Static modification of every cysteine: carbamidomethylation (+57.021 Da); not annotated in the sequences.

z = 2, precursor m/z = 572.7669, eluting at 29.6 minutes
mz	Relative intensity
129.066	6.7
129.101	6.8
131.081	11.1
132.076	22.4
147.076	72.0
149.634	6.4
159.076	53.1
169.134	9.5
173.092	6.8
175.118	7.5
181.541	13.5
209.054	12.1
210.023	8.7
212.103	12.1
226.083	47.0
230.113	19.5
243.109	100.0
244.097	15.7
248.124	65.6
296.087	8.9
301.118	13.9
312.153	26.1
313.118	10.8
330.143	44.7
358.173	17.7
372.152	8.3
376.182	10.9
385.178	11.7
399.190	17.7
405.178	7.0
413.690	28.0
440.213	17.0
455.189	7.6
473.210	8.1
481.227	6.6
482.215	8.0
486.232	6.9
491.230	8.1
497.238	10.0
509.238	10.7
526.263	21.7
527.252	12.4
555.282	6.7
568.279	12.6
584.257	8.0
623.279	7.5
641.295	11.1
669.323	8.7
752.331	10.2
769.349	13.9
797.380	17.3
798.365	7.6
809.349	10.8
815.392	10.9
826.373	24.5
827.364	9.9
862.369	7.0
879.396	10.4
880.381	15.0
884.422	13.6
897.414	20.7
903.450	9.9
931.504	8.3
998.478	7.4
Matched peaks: 147.076 y2 +GA; 248.124 y3 +T; 376.182 y5 +GA; 815.392 y9; 243.109 b2 +NQ; 330.143 b3 +S; 526.263 b5 +PV; 641.295 b6 +D; 769.349 b7 +Q; 826.373 b8 +G; 897.414 b9 +A; 129.066 y2-H2O; 230.113 y3-H2O; 358.173 y5-H2O; 486.232 y6-H2O; 797.380 y9-H2O; 798.365 y9-NH3; 884.422 y10-H2O; 226.083 b2-NH3; 313.118 b3-NH3; 509.238 b5-NH3; 623.279 b6-H2O; 752.331 b7-NH3; 809.349 b8-NH3; 879.396 b9-H2O; 880.381 b9-NH3; 131.081 int(TG-CO); 159.076 int(TG); 173.092 int(AT); 372.152 int(DQGA); 399.190 int(SPVD); 440.213 int(PVDQ); 497.238 int(PVDQG)
Peptide matches:
1. NQSPVDQGATGA (0.99)
PTMs: none
Molecular formula: C45H73N15O20
Explained intensity: 68%
Protein: Syndecan-1 (SDC1, P18827)
Species: Homo sapiens
Order not shown by the fragments: N1-Q2, P4-V5, G11-A12

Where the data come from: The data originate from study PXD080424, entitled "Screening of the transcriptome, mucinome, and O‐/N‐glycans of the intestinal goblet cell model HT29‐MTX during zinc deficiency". Material from Homo sapiens was analysed. Proteins were subjected to digestion with trypsin. How were the spectra acquired? On Orbitrap Eclipse, using HCD.